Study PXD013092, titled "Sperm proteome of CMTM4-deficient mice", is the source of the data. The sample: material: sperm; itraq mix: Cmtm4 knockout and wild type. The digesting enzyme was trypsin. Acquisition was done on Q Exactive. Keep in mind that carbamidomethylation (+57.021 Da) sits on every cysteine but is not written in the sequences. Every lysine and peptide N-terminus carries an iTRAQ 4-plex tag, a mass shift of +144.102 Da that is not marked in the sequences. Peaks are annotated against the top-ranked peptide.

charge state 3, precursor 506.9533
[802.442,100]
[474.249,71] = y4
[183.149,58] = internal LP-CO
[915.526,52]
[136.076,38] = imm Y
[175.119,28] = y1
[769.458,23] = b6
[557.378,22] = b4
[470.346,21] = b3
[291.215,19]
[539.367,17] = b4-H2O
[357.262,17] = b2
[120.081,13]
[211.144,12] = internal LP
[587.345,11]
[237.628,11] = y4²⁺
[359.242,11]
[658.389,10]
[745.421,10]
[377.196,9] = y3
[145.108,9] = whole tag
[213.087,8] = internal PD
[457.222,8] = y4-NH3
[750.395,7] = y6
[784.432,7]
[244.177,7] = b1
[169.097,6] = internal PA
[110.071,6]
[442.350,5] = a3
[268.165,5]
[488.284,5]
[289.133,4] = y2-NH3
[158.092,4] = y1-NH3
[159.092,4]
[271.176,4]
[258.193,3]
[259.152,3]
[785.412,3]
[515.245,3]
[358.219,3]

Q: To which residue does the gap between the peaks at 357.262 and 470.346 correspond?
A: Gap 113.084: leucine or isoleucine (L/I), residue mass 113.084.

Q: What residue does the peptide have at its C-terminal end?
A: R, arginine.

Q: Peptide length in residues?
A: Residues: 12.

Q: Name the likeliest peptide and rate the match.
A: VLLSPDYLPAMR
Estimated confidence: 99%
Alternative assignments: none

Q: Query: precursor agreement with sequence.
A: A theoretical m/z of 506.9539 puts the error at -1.1 ppm.

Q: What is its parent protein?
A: E3 ubiquitin-protein ligase HUWE1 (Huwe1, Q7TMY8), residues 633 to 644.

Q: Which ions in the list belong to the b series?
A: b1, b2, b3, b4 and b6.

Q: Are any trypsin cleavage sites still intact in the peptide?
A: Missed sites: 0.